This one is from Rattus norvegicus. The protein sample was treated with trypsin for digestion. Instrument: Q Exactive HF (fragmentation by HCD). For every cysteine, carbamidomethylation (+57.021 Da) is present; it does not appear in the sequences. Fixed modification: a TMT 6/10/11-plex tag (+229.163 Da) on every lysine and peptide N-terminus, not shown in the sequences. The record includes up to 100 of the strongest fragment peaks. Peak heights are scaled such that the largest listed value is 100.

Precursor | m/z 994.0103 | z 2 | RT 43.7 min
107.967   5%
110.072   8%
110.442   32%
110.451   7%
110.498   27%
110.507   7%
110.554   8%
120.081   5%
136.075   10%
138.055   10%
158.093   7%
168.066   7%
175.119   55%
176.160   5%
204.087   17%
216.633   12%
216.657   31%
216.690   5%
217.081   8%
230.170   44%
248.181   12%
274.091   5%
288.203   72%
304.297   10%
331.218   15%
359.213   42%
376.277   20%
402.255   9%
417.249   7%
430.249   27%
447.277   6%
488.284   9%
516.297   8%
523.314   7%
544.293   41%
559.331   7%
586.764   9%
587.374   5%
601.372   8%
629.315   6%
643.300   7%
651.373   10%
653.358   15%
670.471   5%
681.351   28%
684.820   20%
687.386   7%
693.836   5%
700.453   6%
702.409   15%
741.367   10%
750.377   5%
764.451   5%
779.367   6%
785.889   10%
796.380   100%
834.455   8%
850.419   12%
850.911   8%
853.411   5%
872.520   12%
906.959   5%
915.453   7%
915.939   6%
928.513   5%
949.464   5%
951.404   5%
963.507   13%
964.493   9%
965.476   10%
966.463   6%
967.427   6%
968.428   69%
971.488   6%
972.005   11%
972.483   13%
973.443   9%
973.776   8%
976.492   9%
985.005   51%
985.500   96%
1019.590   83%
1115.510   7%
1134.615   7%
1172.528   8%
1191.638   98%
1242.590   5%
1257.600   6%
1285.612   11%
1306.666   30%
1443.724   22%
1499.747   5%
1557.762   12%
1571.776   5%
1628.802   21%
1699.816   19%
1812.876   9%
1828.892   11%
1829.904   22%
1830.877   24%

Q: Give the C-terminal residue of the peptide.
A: It is arginine (R).

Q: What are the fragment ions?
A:
796.380 b5
1191.638 y11
985.500 prec-NH3²⁺
1019.590 y9
288.203 y2
968.428 b7
175.119 y1
985.005 prec-H2O²⁺
230.170 whole tag
359.213 b1
544.293 b3
1306.666 y12
681.351 b4
430.249 b2
1443.724 y13
1628.802 y15
684.820 b11-H2O²⁺
1699.816 b14
702.409 y6
653.358 a4
331.218 a1
872.520 y8
1557.762 y14
850.419 b14²⁺
1285.612 b10
741.367 b12-H2O²⁺
785.889 b13²⁺
586.764 b9²⁺
488.284 y4
402.255 a2
516.297 a3
110.072 imm. H
601.372 y5
1172.528 b9
1115.510 b8
417.249 y3
1134.615 y10
643.300 b10²⁺
158.093 y1-NH3
1257.600 a10
693.836 b11²⁺
120.081 imm. F
1499.747 b12
853.411 b6
951.404 b7-NH3
750.377 b12²⁺
906.959 b15²⁺

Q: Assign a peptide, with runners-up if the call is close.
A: EANHDGDFGITLAELR
Est. probability: 99%

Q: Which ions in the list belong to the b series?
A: b1, b2, b3, b4, b5, b6, b7, b8, b9, b10, b11, b12, b13, b14 and b15.

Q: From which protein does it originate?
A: Plasma membrane calcium-transporting ATPase 1 (Atp2b1, P11505), residues 20 to 35.

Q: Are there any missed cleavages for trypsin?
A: None present.

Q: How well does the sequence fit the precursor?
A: A theoretical m/z of 994.0078 puts the error at +2.6 ppm.